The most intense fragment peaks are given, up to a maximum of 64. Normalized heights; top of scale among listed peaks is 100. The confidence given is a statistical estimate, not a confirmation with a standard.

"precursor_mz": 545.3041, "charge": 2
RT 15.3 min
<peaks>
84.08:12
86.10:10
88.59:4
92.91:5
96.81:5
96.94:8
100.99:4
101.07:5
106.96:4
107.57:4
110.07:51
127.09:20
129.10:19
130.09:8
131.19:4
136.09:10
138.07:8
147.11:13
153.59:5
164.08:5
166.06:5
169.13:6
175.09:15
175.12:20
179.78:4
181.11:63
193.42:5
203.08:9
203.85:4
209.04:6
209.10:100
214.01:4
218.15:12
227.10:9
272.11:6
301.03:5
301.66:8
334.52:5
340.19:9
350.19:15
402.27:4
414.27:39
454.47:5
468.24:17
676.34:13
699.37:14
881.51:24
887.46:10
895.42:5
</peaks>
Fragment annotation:
  84.08 imm. K-NH3
  86.10 imm. L/I
  101.07 imm. Q
  110.07 imm. H
  129.10 y1-H2O
  130.09 y1-NH3
  147.11 y1
  181.11 a2
  209.10 b2
  218.15 y2
  227.10 internal-PE
  340.19 internal-PEL
  414.27 y4
  468.24 internal-PELQ
  676.34 b6
  881.51 y8
Likeliest peptide: HAPELQPVAK (confidence 90%)
Monoisotopic mass: 1088.5978 Da
Intensity explained: 62%
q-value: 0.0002
Protein match: Alpha,alpha-trehalose-phosphate synthase (UDP-forming) (NITMOv2_2494, A0A0K2GE99)
Protein's organism: Nitrospira moscoviensis
Observed mass: 1088.594 Da
Residues whose order the peaks leave open: H1-A2, P3-Q6, P7-V8

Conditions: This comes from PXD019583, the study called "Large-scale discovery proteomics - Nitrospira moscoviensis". The specimen is from Nitrospira moscoviensis. The proteins were cleaved with trypsin. Source instrument: Q Exactive.